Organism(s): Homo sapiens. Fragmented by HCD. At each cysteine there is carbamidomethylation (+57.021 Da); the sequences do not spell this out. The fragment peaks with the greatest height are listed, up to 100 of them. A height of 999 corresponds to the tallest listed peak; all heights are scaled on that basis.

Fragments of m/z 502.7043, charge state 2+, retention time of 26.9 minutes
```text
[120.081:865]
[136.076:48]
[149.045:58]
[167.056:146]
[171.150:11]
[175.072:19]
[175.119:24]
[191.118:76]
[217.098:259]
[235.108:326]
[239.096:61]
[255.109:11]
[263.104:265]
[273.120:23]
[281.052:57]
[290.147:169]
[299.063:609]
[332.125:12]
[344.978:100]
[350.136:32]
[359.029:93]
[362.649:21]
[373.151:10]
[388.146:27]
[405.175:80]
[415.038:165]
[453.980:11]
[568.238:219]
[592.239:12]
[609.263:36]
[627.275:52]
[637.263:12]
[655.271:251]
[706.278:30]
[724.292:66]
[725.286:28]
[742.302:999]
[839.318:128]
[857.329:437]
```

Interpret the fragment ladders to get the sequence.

At charge 2+, a precursor m/z of 502.7043 gives a neutral mass of 1003.394 Da.

y-ion series, C-terminus onward, starting at 19.018 (water plus a proton):
y2 290.147: +271.129 = possibly D + R
y3 405.175: +115.028 = D
y4 568.238: +163.063 = Y
y5 655.271: +87.033 = S
y6 742.302: +87.031 = S
y7 857.329: +115.027 = D
Step from the last y ion to MH+: 147.07 = F

From the N-terminus, the b series, with one proton (1.007) as its origin:
b2 263.104: +262.097 = possibly D + F, or M + M
b3 350.136: +87.032 = S

Sequence with mass gaps: FDSSYD<271.129>.

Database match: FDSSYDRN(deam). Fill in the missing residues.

271.129 = RN(deam) (calculated 271.128)
The peptide's calculated mass is 1003.388 Da.

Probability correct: 99%
Interpreted peaks: [(120.081, "imm F"), (136.076, "imm Y"), (175.072, "int(SS)"), (235.108, "a2+"), (263.104, "b2+"), (273.120, "y2-NH3+"), (290.147, "y2+"), (332.125, "b3-H2O+"), (350.136, "b3+"), (362.649, "y6-H2O++"), (388.146, "y3-NH3+"), (405.175, "y3+"), (568.238, "y4+"), (637.263, "y5-H2O+"), (655.271, "y5+"), (724.292, "y6-H2O+"), (742.302, "y6+"), (839.318, "y7-H2O+"), (857.329, "y7+")]